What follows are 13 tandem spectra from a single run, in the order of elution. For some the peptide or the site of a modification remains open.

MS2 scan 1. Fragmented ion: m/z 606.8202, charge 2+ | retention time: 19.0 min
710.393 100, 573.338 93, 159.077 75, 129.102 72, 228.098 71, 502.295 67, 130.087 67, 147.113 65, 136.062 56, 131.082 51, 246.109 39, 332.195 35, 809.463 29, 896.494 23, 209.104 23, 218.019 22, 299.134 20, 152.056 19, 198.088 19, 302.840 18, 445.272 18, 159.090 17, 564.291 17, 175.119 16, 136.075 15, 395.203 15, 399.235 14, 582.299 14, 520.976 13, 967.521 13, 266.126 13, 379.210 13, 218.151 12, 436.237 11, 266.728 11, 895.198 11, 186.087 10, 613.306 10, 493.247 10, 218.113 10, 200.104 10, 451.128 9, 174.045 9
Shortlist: {"TGSASVHAGLGGAK": "confident, 99%"}
Modifications: none; Chemical formula: C50H85N17O18; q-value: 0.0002; Precursor neutral mass: 1211.626 Da
Peak assignments: 129.10 y1-H2O | 130.09 y1-NH3 | 131.08 a2 | 147.11 y1 | 159.08 b2 | 186.09 GGA internal | 209.10 HA internal | 218.11 a3 | 218.15 y2 | 228.10 b3-H2O | 246.11 b3 | 266.13 HAG internal | 299.13 b4-H2O | 332.20 y4 | 379.21 HAGL internal | 395.20 ASVH internal | 445.27 y5 | 502.30 y6 | 573.34 y7 | 710.39 y8 | 809.46 y9 | 896.49 y10 | 967.52 y11

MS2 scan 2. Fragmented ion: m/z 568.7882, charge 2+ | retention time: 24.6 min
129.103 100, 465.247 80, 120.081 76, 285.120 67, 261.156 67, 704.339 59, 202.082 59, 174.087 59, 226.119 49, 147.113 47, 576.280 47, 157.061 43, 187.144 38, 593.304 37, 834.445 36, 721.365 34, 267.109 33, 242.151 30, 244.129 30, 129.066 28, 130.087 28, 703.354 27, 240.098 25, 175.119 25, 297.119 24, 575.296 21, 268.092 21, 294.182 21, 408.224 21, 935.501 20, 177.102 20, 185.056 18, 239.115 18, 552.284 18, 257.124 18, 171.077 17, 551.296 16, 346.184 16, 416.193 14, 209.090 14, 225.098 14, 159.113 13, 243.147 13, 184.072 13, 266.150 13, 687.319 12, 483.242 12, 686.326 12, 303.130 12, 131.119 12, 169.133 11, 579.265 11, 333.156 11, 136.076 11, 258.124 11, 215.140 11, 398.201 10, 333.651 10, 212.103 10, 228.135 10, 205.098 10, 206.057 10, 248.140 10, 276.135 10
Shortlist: {"NSTLQQGFNK": "confident, 99%"}
Modifications: none; Chemical formula: C48H77N15O17; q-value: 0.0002; Precursor neutral mass: 1135.562 Da
Peak assignments: 120.08 immonium F | 129.10 y1-H2O | 130.09 y1-NH3 | 147.11 y1 | 174.09 a2 | 177.10 GF-CO internal | 184.07 b2-H2O | 185.06 b2-NH3 | 187.14 TL-CO internal | 202.08 b2 | 205.10 GF internal | 215.14 TL internal | 242.15 LQ internal | 243.15 y2-H2O | 244.13 y2-NH3 | 257.12 QQ internal | 261.16 y2 | 285.12 b3-H2O | 303.13 b3 | 333.16 QGF internal | 398.20 b4-H2O | 408.22 y3 | 465.25 y4 | 576.28 y5-NH3 | 593.30 y5 | 704.34 y6-NH3 | 721.37 y6 | 834.45 y7 | 935.50 y8

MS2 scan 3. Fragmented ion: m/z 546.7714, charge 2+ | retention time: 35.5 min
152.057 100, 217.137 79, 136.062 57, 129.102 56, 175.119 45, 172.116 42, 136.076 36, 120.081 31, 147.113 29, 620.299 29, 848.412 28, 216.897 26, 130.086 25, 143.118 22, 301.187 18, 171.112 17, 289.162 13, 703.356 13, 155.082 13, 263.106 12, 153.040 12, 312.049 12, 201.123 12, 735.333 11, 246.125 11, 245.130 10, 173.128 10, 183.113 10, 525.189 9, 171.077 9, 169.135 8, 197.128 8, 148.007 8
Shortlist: {"MILDTTENR": "confident, 99%"}
Modifications: none; Chemical formula: C44H77N13O17S; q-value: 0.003; Precursor neutral mass: 1091.528 Da
Peak assignments: 175.12 y1 | 217.14 a2 | 245.13 b2 | 289.16 y2 | 620.30 y5 | 735.33 y6 | 848.41 y7

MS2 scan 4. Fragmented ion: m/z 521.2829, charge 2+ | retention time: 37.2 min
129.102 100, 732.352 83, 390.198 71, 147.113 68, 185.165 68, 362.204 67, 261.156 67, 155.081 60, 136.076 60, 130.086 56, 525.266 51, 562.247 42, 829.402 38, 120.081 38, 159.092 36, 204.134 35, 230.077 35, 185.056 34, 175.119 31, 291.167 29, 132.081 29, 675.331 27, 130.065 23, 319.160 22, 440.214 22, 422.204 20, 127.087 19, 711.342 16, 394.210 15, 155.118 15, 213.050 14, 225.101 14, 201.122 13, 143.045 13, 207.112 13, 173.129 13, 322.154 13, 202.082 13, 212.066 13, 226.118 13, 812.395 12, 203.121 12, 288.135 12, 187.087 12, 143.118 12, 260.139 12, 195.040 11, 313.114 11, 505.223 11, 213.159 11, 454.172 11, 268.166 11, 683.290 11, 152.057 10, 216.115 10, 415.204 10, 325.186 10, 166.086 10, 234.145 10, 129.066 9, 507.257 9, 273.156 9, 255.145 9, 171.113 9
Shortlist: {"IVPGLGDAGDK": "confident, 99%"}
Modifications: none; Chemical formula: C45H76N12O16; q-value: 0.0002; Precursor neutral mass: 1040.551 Da
Peak assignments: 129.10 y1-H2O | 130.09 y1-NH3 | 147.11 y1 | 185.17 a2 | 213.16 b2 | 268.17 PGL internal | 319.16 y3 | 325.19 PGLG internal | 390.20 y4 | 415.20 y9 2+ | 440.21 PGLGD internal | 505.22 y5 | 562.25 y6 | 675.33 y7 | 732.35 y8 | 829.40 y9

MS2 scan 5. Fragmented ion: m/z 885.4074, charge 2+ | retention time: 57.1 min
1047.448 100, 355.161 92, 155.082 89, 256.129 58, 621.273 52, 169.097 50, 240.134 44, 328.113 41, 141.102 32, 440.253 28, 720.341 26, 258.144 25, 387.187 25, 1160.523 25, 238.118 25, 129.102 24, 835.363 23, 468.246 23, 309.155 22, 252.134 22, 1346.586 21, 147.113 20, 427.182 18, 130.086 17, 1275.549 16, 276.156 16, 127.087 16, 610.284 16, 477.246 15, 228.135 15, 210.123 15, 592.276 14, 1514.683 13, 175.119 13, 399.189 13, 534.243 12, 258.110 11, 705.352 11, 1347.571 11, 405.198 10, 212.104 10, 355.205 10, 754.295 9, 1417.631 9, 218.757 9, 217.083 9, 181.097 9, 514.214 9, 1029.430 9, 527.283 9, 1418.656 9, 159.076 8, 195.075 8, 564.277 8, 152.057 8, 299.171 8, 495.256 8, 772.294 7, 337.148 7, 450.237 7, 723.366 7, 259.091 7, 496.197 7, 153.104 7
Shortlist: {"PGTPAADLPDDVSEEEK": "confident, 99%"}
Modifications: none; Chemical formula: C74H116N18O32; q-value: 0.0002; Precursor neutral mass: 1768.800 Da
Peak assignments: 127.09 a2 | 129.10 y1-H2O | 130.09 y1-NH3 | 141.10 PA-CO internal | 147.11 y1 | 155.08 b2 | 159.08 GT internal | 169.10 PA internal | 217.08 SE internal | 228.14 a3 | 238.12 b3-H2O | 240.13 PAA internal | 256.13 b3 | 258.11 AAD internal | 258.14 y2-H2O | 259.09 EE internal | 276.16 y2 | 328.11 PDD internal | 355.16 PAAD internal | 387.19 y3-H2O | 405.20 y3 | 427.18 PDDV internal | 468.25 PAADL internal | 477.25 b6-H2O | 495.26 b6 | 514.21 PDDVS internal | 534.24 y4 | 592.28 b7-H2O | 610.28 b7 | 621.27 y5 | 705.35 b8-H2O | 720.34 y6 | 723.37 b8 | 835.36 y7 | 1029.43 y9-H2O | 1047.45 y9 | 1160.52 y10 | 1275.55 y11 | 1346.59 y12 | 1417.63 y13 | 1514.68 y14

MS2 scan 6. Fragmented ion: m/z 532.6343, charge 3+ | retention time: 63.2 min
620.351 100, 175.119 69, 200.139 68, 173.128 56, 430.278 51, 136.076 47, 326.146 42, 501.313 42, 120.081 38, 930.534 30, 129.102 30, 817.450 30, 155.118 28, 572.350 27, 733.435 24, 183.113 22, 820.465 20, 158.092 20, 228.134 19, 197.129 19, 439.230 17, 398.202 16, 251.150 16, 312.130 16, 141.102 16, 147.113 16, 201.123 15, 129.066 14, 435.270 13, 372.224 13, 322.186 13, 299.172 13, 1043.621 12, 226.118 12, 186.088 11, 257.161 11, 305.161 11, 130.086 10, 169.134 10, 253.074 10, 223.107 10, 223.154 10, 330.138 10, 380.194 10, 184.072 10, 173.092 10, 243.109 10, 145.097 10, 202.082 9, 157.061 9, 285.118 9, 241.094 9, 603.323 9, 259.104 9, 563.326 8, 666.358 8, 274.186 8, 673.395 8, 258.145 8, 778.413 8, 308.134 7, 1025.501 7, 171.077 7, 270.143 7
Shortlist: {"NISTHLLGSTAAGVVR": "confident, 99%"}
Modifications: none; Chemical formula: C68H118N22O22; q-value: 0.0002; Precursor neutral mass: 1594.881 Da
Peak assignments: 158.09 y1-NH3 | 175.12 y1 | 200.14 a2 | 228.13 b2 | 257.16 y2-NH3 | 258.15 LGS internal | 274.19 y2 | 299.17 AAGV internal | 308.13 STH-H2O internal | 326.15 STH internal | 398.20 b4-H2O | 430.28 y4 | 439.23 ISTH internal | 501.31 y5 | 572.35 y6 | 603.32 b13-H2O 2+ | 666.36 b6 | 673.40 y7 | 817.45 y9 | 930.53 y10 | 1043.62 y11

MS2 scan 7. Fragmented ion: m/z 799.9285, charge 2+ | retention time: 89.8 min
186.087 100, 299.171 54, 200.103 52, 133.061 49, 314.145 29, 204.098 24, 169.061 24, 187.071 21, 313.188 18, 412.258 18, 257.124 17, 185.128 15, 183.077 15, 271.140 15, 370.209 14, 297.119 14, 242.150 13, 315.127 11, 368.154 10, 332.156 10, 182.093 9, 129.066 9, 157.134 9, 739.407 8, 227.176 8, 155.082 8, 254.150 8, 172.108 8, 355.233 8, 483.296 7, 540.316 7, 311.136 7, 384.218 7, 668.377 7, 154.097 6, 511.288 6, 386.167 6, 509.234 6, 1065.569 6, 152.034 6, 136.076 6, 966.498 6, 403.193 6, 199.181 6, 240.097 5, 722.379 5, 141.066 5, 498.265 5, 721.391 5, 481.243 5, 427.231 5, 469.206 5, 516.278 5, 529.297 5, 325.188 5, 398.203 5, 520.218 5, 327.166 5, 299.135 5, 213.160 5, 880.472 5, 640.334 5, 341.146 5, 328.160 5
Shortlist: {"GQILQQAGTSVLAQAN": "confident, 99%"}
Modifications: none; Chemical formula: C67H115N21O24; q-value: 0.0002; Precursor neutral mass: 1597.842 Da
Peak assignments: 129.07 AG internal | 133.06 y1 | 157.13 LA-CO internal | 169.06 b2-NH3 | 172.11 QA-CO internal | 185.13 LA internal | 186.09 b2 | 187.07 y2-NH3 | 199.18 IL-CO internal | 200.10 QA internal | 204.10 y2 | 213.16 VL internal | 227.18 IL internal | 242.15 QI internal | 257.12 QQ internal | 271.14 AQA internal | 299.17 b3 | 313.19 LAQ internal | 314.15 y3-H2O | 315.13 y3-NH3 | 328.16 QQA internal | 332.16 y3 | 355.23 QIL internal | 370.21 LQQ internal | 386.17 y4-NH3 | 403.19 y4 | 412.26 b4 | 483.30 QILQ internal | 516.28 y5 | 540.32 b5 | 668.38 b6 | 722.38 b7-NH3 | 739.41 b7 | 966.50 b10-H2O | 1065.57 b11-H2O

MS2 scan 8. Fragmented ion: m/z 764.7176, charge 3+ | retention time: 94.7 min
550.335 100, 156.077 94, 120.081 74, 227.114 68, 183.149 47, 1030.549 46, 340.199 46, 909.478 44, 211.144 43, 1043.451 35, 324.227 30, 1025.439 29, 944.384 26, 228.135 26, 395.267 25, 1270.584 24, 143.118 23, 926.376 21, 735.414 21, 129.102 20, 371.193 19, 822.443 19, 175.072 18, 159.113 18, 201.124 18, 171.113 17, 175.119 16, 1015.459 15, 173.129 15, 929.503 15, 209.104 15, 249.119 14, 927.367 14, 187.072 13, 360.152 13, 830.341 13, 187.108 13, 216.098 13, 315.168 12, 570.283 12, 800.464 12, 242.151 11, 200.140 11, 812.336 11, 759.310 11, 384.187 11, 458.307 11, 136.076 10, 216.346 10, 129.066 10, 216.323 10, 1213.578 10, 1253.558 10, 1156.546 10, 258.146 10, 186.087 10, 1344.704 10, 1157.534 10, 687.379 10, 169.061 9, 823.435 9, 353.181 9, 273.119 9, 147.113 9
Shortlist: {"EGFSSNHAGGVLGGISSGQPIIAH": "confident, 99%"}
Modifications: none; Chemical formula: C99H154N30O33; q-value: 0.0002; Precursor neutral mass: 2291.131 Da
Peak assignments: 120.08 immonium F | 129.07 AG internal | 143.12 LG-CO internal | 156.08 y1 | 169.06 b2-H2O | 171.11 LG internal | 173.13 IS-CO internal | 175.07 SS internal | 183.15 PI-CO internal | 186.09 GQ internal | 187.07 b2 | 201.12 IS internal | 209.10 y2-H2O | 211.14 PI internal | 227.11 y2 | 228.14 LGG internal | 258.15 GIS internal | 273.12 SGQ internal | 315.17 GGIS internal | 324.23 PII internal | 340.20 y3 | 360.15 SSGQ internal | 395.27 PIIA internal | 550.34 y5 | 735.41 y7 | 759.31 b7 | 812.34 b8-H2O | 822.44 y8 | 830.34 b8 | 909.48 y9 | 926.38 b10-H2O | 927.37 b10-NH3 | 944.38 b10 | 1015.46 a11 | 1025.44 b11-H2O | 1043.45 b11 | 1156.55 b12 | 1253.56 b14-NH3 | 1270.58 b14

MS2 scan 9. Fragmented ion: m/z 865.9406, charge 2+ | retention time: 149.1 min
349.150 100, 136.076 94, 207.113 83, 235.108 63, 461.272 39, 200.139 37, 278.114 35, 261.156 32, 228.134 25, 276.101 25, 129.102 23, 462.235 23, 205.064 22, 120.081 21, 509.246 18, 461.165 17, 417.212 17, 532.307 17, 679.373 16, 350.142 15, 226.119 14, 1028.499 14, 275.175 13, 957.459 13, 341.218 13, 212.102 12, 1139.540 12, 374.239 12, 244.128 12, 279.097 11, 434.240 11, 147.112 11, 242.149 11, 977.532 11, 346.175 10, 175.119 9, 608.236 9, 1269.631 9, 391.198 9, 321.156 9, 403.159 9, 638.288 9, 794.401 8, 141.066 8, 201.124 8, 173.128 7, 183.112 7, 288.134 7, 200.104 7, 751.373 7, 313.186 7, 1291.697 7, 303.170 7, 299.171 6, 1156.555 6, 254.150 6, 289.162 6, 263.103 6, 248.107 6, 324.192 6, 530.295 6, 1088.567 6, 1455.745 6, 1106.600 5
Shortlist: {"AYNLLQAYDFASLNK": "confident, 99%"}
Modifications: none; Chemical formula: C80H119N19O24; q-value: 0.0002; Precursor neutral mass: 1729.867 Da
Peak assignments: 120.08 immonium F | 129.10 y1-H2O | 136.08 immonium Y | 147.11 y1 | 173.13 SL-CO internal | 183.11 SL-H2O internal | 200.10 QA internal | 200.14 NL-CO internal | 201.12 SL internal | 207.11 a2 | 228.13 NL internal | 235.11 b2 | 242.15 LQ internal | 244.13 y2-NH3 | 261.16 y2 | 263.10 DF internal | 278.11 YN internal | 279.10 YD internal | 313.19 LQA internal | 321.16 a3 | 341.22 NLL internal | 349.15 b3 | 374.24 y3 | 391.20 YNL internal | 434.24 a4 | 461.27 y4 | 462.24 b4 | 532.31 y5 | 679.37 y6 | 794.40 y7 | 957.46 y8 | 1028.50 y9 | 1139.54 y10-NH3 | 1156.56 y10 | 1269.63 y11

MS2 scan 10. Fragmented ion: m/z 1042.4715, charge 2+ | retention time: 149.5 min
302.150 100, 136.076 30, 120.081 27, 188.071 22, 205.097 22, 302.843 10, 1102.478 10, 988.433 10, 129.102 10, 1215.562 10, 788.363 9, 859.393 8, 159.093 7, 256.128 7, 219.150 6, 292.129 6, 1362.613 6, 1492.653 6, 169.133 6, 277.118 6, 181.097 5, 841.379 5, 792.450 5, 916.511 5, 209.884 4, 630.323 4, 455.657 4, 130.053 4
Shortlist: {"VFSSTEHAENIFEYQPW": "confident, 99%"}
Modifications: none; Chemical formula: C97H130N22O30; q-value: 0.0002; Precursor neutral mass: 2082.928 Da
Peak assignments: 120.08 immonium F | 136.08 immonium Y | 159.09 immonium W | 205.10 y1 | 219.15 a2 | 277.12 FE internal | 292.13 YQ internal | 302.15 y2 | 788.36 b7 | 841.38 b8-H2O | 859.39 b8 | 988.43 b9 | 1102.48 b10 | 1215.56 b11

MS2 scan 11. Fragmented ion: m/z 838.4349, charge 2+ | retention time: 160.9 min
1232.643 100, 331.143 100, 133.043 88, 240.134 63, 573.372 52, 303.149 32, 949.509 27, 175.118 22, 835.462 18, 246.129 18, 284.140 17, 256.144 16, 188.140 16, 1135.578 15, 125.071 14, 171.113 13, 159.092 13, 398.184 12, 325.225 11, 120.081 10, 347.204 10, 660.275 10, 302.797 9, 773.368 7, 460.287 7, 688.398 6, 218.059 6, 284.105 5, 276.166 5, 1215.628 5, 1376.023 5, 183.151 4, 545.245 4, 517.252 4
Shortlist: {"LGC[Carbamidomethyl]IPWNFDLIATR": "confident, 99%"}
Modifications: carbamidomethylation on C3; Chemical formula: C77H118N20O20S; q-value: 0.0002; Precursor neutral mass: 1674.855 Da
Peak assignments: 120.08 immonium F | 133.04 immonium C(cam) | 159.09 immonium W | 171.11 b2 | 175.12 y1 | 218.06 GC[Carbamidomethyl] internal | 256.14 PW-CO internal | 276.17 y2 | 284.14 PW internal | 303.15 a3 | 331.14 b3 | 347.20 y3 | 398.18 PWN internal | 460.29 y4 | 573.37 y5 | 660.28 PWNFD internal | 688.40 y6 | 835.46 y7 | 949.51 y8 | 1135.58 y9 | 1232.64 y10

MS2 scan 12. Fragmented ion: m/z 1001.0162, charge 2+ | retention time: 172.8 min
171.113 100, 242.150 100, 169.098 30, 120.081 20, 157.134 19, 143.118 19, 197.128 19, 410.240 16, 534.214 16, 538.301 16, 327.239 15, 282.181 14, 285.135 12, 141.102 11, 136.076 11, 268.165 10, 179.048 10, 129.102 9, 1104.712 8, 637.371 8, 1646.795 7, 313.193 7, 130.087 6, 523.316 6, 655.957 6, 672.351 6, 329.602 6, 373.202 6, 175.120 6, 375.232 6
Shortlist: {"VAAIPALQQVSEFIHFAC[Carbamidomethyl]": "fairly confident, 90%"}
Modifications: carbamidomethylation on C18; Chemical formula: C92H141N23O25S; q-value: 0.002; Precursor neutral mass: 2000.018 Da
Peak assignments: 120.08 immonium F | 141.10 PA-CO internal | 143.12 a2 | 169.10 PA internal | 171.11 b2 | 179.05 y1 | 242.15 b3 | 282.18 AIP internal | 285.14 HF internal | 410.24 PALQ internal | 523.32 b6 | 534.21 y4 | 538.30 PALQQ internal | 637.37 PALQQV internal | 1646.80 y14

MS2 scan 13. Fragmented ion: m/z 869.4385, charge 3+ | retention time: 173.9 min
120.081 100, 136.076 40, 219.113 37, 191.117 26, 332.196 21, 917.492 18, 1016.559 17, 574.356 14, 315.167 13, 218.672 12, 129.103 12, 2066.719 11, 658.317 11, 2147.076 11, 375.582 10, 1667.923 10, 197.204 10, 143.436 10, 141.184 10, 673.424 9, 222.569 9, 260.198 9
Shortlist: {"AFIVTDSFLFNN[Deamidated]GYVDEVTNVLK": "leaning, 75%", "AFIVTDSFLFN[Deamidated]NGYVDEVTNVLK": "doubtful, 15%"}
Precursor neutral mass: 2605.294 Da
Peak assignments for the leading candidate: 120.08 immonium F | 129.10 y1-H2O | 136.08 immonium Y | 191.12 a2 | 219.11 b2 | 260.20 y2 | 315.17 VTN internal | 332.20 b3 | 574.36 y5 | 673.42 y6 | 917.49 y8 | 1016.56 y9

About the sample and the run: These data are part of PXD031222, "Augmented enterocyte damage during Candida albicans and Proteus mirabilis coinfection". The study covers Candida albicans and Proteus mirabilis HI4320. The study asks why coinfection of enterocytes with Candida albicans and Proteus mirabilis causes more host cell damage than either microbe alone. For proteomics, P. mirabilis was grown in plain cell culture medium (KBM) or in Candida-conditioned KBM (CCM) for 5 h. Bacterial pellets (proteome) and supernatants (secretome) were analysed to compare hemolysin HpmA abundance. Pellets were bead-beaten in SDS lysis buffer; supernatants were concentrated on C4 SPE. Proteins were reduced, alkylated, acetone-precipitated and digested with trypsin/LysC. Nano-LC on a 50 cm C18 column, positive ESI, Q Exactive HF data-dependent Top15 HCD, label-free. Digestion was done with trypsin. Measurements were performed with Q Exactive HF as the instrument.